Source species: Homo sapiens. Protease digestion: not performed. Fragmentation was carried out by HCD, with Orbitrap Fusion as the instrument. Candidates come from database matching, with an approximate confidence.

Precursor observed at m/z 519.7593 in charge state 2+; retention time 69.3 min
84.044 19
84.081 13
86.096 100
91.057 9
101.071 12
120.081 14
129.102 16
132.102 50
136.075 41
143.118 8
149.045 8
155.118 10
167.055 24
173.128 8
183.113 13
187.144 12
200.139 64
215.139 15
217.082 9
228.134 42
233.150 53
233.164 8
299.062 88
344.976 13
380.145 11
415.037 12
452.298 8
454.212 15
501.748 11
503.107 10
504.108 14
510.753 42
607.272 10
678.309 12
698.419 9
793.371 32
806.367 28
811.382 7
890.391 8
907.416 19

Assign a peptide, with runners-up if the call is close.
{"NLSEYAQTL": "secure"}

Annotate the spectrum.
84.044 = imm(E-H2O), 86.096 = imm(L/I), 101.071 = imm(Q), 132.102 = y1, 136.075 = imm(Y), 200.139 = a2, 215.139 = y2-H2O, 217.082 = internal-SE, 228.134 = b2, 233.150 = y2, 380.145 = internal-SEY, 510.753 = prec-H2O++, 607.272 = b5, 678.309 = b6, 793.371 = y7-H2O, 806.367 = b7, 811.382 = y7, 890.391 = b8-NH3, 907.416 = b8

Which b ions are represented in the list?
b2, b5, b6, b7 and b8.

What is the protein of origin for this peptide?
Putative RNA-binding protein 15B (RBM15B, Q8NDT2), residues 710 to 718.